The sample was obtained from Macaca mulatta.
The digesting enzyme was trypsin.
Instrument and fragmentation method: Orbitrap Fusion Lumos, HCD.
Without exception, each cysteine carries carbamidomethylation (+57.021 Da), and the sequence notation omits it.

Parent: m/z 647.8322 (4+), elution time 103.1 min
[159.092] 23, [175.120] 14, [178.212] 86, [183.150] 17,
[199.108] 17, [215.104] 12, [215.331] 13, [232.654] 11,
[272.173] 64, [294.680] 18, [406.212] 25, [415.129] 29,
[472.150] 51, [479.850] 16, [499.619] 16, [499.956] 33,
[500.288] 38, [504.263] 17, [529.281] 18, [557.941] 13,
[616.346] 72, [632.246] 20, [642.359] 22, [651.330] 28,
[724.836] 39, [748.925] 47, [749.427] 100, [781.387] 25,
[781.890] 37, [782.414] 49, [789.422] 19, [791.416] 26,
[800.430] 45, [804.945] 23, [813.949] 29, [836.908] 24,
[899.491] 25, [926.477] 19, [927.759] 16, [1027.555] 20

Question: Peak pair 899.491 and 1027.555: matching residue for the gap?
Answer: Measured gap 128.064 versus residue mass 128.059: a match to glutamine (Q).

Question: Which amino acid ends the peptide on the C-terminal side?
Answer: Arginine (R)

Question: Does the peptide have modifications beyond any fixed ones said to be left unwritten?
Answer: Yes, it carries oxidation on M11.

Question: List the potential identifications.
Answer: KYNPIPSVQLM(ox)GNGFHFLAGEPR
Confidence: firm, 99%

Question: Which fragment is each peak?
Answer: 175.120 (y1+); 272.173 (y2+); 406.212 (b3+); 529.281 (y5+); 616.346 (b5+); 642.359 (y6+); 651.330 (y12++); 724.836 (y13++); 781.387 (y14++); 781.890 (y14++ iso1); 782.414 (b7-H2O+); 789.422 (y7+); 800.430 (b7+); 836.908 (y15-NH3++); 899.491 (b8+); 926.477 (y8+); 1027.555 (b9+)